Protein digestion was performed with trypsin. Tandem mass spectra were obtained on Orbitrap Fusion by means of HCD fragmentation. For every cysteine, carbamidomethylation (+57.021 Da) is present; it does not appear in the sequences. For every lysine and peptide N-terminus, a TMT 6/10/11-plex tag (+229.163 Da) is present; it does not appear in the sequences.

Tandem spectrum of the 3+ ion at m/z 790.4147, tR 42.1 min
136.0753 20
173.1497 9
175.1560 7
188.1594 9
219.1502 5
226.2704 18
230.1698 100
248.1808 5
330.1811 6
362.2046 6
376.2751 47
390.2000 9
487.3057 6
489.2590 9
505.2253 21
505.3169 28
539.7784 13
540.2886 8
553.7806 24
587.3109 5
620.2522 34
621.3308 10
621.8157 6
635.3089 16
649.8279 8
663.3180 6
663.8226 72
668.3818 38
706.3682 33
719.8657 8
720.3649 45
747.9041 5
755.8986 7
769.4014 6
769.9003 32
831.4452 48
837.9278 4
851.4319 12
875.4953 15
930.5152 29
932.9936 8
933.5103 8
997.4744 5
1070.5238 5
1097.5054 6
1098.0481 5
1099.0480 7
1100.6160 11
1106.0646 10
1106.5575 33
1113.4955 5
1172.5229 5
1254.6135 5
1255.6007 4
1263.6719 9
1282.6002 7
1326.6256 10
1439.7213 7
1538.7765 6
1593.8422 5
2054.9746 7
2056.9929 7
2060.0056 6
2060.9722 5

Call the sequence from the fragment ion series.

Given a precursor m/z of 790.4147 and a charge of 3+, the neutral mass equals 2368.222 Da.

y ions in order from the C-terminus, measured from water plus a proton (19.018):
y1 376.2751: +357.2573 = K(+229.16)
y2 505.3169: +129.0418 = E
y3 668.3818: +163.0649 = Y
y4 831.4452: +163.0634 = Y
y5 930.5152: +99.0700 = V
y7 1100.6160: +170.1008 = a gap consistent with A + V, or G + L/I
y8 1263.6719: +163.0559 = Y
MH+ minus the last y ion: 1105.56 = an unresolved gap

b series, read from the N-terminus, beginning at a proton (1.007):
b1 390.2000: +389.1927 = C(+57.02) with the terminal +229.16
b2 505.2253: +115.0253 = D
b3 620.2522: +115.0269 = D
b5 1106.5575: +486.3053 = a gap consistent with E + K(+229.16)
b7 1326.6256: +220.0681 = a gap consistent with G + Y
b8 1439.7213: +113.0957 = L/I
b9 1538.7765: +99.0552 = V

Given the precursor mass, the b ion at 1326.6256 and the y ion at 1100.6160 break bonds that are 57.00 apart: G

So far the sequence reads CDD[486.3053 Da]YGLVYYEK, with masses in place of the unread parts. Mass does not tell L from I, so L stands for either.

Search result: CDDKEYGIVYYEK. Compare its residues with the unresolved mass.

486.3053: K(tmt)E, 486.300 by calculation
Whole peptide: calculated 2368.223 Da, measured 2368.222.

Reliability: firm, 99%
What each peak is: 136.08 (immonium Y), 230.17 (whole tag), 362.20 (a1), 376.28 (y1), 390.20 (b1), 487.31 (y2-H2O), 489.26 (b4^2+), 505.23 (b2), 505.32 (y2), 553.78 (b5^2+), 620.25 (b3), 635.31 (b6^2+), 663.82 (b7^2+), 668.38 (y3), 720.36 (b8^2+), 769.90 (b9^2+), 831.45 (y4), 851.43 (b10^2+), 875.50 (y10^2+), 930.52 (y5), 932.99 (y11^2+), 997.47 (b12^2+), 1100.62 (y7), 1106.56 (b5), 1263.67 (y8), 1326.63 (b7), 1439.72 (b8), 1538.78 (b9)